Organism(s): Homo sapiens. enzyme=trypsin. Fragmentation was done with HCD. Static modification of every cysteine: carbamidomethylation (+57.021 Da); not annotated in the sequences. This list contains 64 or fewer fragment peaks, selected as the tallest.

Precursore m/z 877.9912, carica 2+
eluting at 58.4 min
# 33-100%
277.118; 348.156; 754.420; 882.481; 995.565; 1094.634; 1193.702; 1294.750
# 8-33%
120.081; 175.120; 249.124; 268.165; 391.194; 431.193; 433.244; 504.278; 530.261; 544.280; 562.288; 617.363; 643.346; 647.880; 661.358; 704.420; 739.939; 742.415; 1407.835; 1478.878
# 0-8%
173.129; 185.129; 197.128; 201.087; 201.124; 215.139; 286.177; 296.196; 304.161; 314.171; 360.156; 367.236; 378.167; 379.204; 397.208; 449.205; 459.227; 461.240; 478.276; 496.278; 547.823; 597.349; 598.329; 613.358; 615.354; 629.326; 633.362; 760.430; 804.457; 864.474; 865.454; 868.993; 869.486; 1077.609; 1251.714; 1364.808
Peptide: FEALTVVIQHLLSER (0.99)
Modified residues: none; Theoretical neutral mass: 1753.9727 Da; Backbone bonds with an ion: 14 of 14; Neutral mass: 1753.968 Da
Marked peaks: 175.12 y1; 304.16 y2; 391.19 y3; 504.28 y4; 617.36 y5; 754.42 y6; 882.48 y7; 995.57 y8; 1094.63 y9; 547.82 y9++; 1193.70 y10; 597.35 y10++; 1294.75 y11; 647.88 y11++; 1407.84 y12; 704.42 y12++; 1478.88 y13; 739.94 y13++; 804.46 y14++; 277.12 b2; 348.16 b3; 461.24 b4; 562.29 b5; 661.36 b6; 760.43 b7; 1251.71 b11; 1364.81 b12; 864.47 y7-H2O; 865.45 y7-NH3; 1077.61 y9-NH3; 544.28 b5-H2O; 643.35 b6-H2O; 742.42 b7-H2O; 249.12 a2; 433.24 a4; 633.36 a6; 868.99 precursor-H2O++; 869.49 precursor-NH3++; 173.13 internal TV-CO; 185.13 internal AL; 197.13 internal LT-H2O; 201.09 internal EA; 201.12 internal TV; 215.14 internal LT; 268.17 internal ALT-H2O; 286.18 internal ALT; 314.17 internal EAL; 478.28 internal VIQH; 120.08 immonium F